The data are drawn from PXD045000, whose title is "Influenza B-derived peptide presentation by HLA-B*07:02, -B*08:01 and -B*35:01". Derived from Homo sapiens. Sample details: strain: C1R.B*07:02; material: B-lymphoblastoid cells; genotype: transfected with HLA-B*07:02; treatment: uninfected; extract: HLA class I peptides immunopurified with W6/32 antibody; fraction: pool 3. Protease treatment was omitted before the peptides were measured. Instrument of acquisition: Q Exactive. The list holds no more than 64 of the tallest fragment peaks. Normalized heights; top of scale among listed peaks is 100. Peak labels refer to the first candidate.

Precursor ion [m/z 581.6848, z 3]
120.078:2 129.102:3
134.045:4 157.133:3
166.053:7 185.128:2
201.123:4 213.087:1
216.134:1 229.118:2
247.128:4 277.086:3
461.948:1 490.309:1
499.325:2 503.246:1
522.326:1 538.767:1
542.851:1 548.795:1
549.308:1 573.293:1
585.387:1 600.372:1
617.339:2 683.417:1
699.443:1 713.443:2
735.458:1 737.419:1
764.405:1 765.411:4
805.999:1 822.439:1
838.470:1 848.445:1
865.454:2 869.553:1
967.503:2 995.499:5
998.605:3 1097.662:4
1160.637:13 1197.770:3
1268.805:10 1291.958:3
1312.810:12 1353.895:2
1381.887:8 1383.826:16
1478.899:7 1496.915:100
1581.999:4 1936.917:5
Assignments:
- 134.045: y1
- 157.133: a2
- 185.128: b2
- 201.123: int(VT)
- 216.134: int(SK)
- 229.118: y2-18
- 247.128: y2
- 499.325: b5
- 542.851: b10(2+)
- 600.372: b6
- 869.553: b8
- 1197.770: b11
- 1268.805: b12
- 1353.895: a13
- 1381.887: b13
- 1478.899: b14-18
- 1496.915: b14
Proposed peptide: LASKVTRLKSLALDID 99%
Formula: C77H139N21O24
Calculated mass: 1742.0302 Da
Explained intensity: 58%
Bonds covered: 10 of 15